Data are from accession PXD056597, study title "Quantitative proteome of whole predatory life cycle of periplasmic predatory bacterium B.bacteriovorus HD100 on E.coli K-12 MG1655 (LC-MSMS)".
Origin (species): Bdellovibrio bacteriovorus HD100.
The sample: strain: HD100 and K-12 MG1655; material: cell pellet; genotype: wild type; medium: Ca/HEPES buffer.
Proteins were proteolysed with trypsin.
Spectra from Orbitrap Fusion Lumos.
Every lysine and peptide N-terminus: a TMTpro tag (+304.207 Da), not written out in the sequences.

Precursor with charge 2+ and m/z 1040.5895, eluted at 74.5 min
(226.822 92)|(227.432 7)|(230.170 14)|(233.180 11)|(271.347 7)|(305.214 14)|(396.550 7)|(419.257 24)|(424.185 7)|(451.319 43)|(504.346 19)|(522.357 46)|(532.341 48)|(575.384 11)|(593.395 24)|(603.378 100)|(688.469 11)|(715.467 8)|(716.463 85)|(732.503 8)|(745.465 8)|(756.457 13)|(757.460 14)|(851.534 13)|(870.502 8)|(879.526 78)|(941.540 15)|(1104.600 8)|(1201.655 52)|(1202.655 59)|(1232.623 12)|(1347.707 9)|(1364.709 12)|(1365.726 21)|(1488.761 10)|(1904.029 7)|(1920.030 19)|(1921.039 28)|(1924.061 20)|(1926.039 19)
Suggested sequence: GGIAIYPYANYAAK [firm]
Modifications: only the fixed ones
Molecular formula: C86[13C]14H152N18[15N]4O25
Monoisotopic mass: 2079.1650 Da
Mass error: -0.3 ppm
Explained intensity: 68%
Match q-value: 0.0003
Organism: Bdellovibrio bacteriovorus
Order taken from the database: G1-G2
Interpreted peaks:
- cleaved tag, 305.21
- b2, 419.26
- internal YPY, 424.19
- y1, 451.32
- a3, 504.35
- y2, 522.36
- b3, 532.34
- y3-H2O, 575.38
- y3, 593.40
- b4, 603.38
- a5, 688.47
- b5, 716.46
- y4, 756.46
- a6, 851.53
- y5, 870.50
- b6, 879.53
- y6, 941.54
- y7, 1104.60
- y8, 1201.66
- y8 M+1, 1202.66
- y9, 1364.71